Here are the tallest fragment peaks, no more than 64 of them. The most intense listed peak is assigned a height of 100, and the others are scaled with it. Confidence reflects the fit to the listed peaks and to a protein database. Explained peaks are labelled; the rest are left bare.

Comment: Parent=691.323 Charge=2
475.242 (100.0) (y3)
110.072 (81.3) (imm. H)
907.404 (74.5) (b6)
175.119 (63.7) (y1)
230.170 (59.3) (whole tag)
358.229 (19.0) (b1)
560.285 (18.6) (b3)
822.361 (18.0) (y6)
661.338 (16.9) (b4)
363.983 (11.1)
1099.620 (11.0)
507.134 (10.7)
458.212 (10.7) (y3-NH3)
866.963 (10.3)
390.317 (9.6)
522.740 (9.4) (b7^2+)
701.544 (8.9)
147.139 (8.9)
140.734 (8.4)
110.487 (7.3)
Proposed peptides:
1. (tmt)-QSDTMDHYR, probability 99%
Molecular formula: C54[13C]4H89N16[15N]O20S
Intensity explained: 85%
Bonds covered: 6 of 8
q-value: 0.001
From protein: Acidic fibroblast growth factor intracellular-binding protein (FIBP, O43427)
Residues: 53-61
Species: Homo sapiens

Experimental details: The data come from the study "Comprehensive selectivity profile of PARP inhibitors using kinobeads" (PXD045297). The sample was sourced from Homo sapiens. Sample conditions: material: lysate mix of HEK293, K-562, HepG2 cells and placenta; method: kinobeads pull-down, TMT labelled. Proteins were digested with trypsin.